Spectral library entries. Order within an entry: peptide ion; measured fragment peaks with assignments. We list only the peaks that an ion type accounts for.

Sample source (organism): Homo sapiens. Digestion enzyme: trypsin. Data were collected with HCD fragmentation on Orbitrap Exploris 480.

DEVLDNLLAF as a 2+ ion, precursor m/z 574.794
mz:120.081 | height:717 | ion:immonium F
mz:166.085 | height:1000 | ion:y1
mz:237.123 | height:653 | ion:y2
mz:245.076 | height:580 | ion:b2
mz:344.145 | height:283 | ion:b3
mz:799.374 | height:369 | ion:b7
Match probability: 99%

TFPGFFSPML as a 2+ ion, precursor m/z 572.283
mz:120.080 | height:701 | ion:immonium F
mz:132.101 | height:423 | ion:y1
mz:155.081 | height:188 | ion:int(PG)
mz:221.128 | height:1000 | ion:a2
mz:229.101 | height:207 | ion:int(PM)
mz:235.108 | height:87 | ion:int(FS)
mz:249.124 | height:250 | ion:b2
mz:263.139 | height:570 | ion:y2
mz:302.148 | height:152 | ion:int(FPG)
mz:360.195 | height:376 | ion:y3
mz:447.225 | height:124 | ion:y4
mz:449.219 | height:161 | ion:int(FPGF)
mz:536.250 | height:405 | ion:int(PGFFS)
mz:633.303 | height:132 | ion:int(PGFFSP)
mz:766.361 | height:161 | ion:b7-H2O
mz:784.370 | height:113 | ion:b7
mz:895.440 | height:251 | ion:y8
Match probability: 99%

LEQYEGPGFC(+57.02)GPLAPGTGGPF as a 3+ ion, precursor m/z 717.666
mz:120.080 | height:226 | ion:immonium F
mz:127.086 | height:87 | ion:int(GP-CO)
mz:133.043 | height:125 | ion:immonium C(cam)
mz:155.081 | height:133 | ion:int(GP)
mz:212.101 | height:53 | ion:int(GPG)
mz:215.140 | height:60 | ion:a2
mz:243.134 | height:64 | ion:b2
mz:263.139 | height:873 | ion:y2
mz:268.165 | height:64 | ion:int(GPL)
mz:313.150 | height:50 | ion:int(PGTG)
mz:320.161 | height:143 | ion:y3
mz:370.169 | height:210 | ion:int(PGTGG)
mz:371.192 | height:166 | ion:b3
mz:377.184 | height:80 | ion:y4
mz:421.170 | height:53 | ion:int(EQY)
mz:519.200 | height:69 | ion:int(PGFC(+57.02)G)
mz:534.256 | height:82 | ion:b4
mz:535.252 | height:56 | ion:y6
mz:614.292 | height:79 | ion:y7-H2O
mz:632.303 | height:1000 | ion:y7
mz:663.300 | height:149 | ion:b5
mz:703.340 | height:185 | ion:y8
mz:720.321 | height:74 | ion:b6
mz:874.400 | height:65 | ion:b8
mz:913.470 | height:76 | ion:y10
mz:970.505 | height:50 | ion:y11
mz:993.468 | height:52 | ion:a9
mz:1021.462 | height:82 | ion:b9
mz:1238.519 | height:117 | ion:b11
mz:1501.680 | height:47 | ion:b14-H2O
mz:1519.690 | height:75 | ion:b14
Match probability: 99%